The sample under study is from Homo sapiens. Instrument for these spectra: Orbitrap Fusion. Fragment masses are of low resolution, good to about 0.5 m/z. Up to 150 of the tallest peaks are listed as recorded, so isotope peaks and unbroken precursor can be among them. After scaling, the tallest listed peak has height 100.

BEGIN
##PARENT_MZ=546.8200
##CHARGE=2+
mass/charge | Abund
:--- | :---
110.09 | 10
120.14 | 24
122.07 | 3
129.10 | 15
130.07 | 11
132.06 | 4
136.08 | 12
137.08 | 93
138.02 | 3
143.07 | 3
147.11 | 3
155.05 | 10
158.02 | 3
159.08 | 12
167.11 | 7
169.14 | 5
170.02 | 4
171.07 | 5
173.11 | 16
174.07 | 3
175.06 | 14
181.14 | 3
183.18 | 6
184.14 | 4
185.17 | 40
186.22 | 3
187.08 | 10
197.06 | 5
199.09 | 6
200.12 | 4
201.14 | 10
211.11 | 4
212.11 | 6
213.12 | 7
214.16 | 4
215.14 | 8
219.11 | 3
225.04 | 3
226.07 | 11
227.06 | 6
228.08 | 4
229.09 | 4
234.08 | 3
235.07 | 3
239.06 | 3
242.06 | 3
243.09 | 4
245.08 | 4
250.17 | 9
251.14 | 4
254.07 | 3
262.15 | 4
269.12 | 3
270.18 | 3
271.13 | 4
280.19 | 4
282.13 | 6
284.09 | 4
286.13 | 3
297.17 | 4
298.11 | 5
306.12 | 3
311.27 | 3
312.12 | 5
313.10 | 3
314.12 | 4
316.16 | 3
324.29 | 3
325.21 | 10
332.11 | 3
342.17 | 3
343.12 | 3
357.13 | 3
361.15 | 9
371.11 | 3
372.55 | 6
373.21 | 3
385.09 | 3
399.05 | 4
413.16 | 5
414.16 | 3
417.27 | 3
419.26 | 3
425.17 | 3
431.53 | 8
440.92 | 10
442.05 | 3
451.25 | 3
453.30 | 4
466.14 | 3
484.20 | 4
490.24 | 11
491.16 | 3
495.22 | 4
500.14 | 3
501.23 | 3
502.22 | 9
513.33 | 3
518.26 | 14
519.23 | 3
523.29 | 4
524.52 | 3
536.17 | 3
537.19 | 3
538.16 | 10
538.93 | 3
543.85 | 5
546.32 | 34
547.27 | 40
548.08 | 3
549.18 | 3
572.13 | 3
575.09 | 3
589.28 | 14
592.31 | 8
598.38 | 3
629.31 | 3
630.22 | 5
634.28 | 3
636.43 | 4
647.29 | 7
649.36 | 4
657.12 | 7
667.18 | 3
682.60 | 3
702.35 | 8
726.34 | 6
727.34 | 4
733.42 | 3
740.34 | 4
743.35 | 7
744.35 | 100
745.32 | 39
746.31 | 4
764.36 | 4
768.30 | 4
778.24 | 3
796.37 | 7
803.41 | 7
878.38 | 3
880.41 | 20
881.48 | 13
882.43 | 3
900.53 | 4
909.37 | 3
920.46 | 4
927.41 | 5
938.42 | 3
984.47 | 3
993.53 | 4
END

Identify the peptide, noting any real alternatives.
VLK[Label:13C(6)15N(2)]PEWFR[Label:13C(6)15N(4)] [very strong]

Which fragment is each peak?
imm F 120.14 | imm W 159.08 | y1 or a2 185.17 | b2 213.12 | y6^2+ 440.92 | y3 518.26 | y3 iso1 519.23 | y4 647.29 | y5 744.35 | y5 iso1 745.32 | y6 880.41 | y6 iso1 881.48 | y7 993.53

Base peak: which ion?
The peak at m/z 744.35 is y5: the last 5 residues (PEWFR), charge 1+.